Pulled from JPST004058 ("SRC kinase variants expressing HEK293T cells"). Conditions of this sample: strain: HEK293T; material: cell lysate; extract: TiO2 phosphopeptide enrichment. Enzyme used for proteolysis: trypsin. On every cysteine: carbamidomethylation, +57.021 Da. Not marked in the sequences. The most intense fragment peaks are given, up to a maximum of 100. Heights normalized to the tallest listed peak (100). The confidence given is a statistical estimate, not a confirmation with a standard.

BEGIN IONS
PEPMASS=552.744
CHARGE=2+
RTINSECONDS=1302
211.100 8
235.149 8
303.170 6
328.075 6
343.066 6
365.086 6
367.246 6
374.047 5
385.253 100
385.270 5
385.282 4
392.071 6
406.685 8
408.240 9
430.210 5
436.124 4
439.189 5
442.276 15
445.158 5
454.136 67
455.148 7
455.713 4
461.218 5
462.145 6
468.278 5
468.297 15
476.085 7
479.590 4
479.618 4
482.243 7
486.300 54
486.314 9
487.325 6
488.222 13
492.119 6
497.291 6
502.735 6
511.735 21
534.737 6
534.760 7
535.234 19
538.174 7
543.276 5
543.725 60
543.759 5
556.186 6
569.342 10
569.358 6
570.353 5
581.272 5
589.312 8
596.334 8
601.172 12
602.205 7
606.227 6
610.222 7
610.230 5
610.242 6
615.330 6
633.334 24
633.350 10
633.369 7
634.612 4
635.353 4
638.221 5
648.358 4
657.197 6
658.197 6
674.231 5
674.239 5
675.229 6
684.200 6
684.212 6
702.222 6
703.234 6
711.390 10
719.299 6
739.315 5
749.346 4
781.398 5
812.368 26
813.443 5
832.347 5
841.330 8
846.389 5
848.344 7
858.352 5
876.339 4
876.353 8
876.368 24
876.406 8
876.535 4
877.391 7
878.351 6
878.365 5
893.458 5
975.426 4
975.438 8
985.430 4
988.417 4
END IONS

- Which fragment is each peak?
  y3 at 385.253; y4 at 486.300; y5 at 633.334; y6 at 876.368; y7 at 975.438; y7 2+ at 488.222; y3-H2O at 367.246; y4-H2O at 468.297; y5-CH4SO at 569.342; y5-H2O at 615.330; y6-CH4SO at 812.368; y6-H2O at 858.352; b3-H2O at 454.136; b4-H2O at 601.172; b5-H2O at 702.222; int(Y[+79.9663]M[+15.9949]T) at 492.119

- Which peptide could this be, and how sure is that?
  EVY[+79.9663]M[+15.9949]TPLR
Confidence: almost certain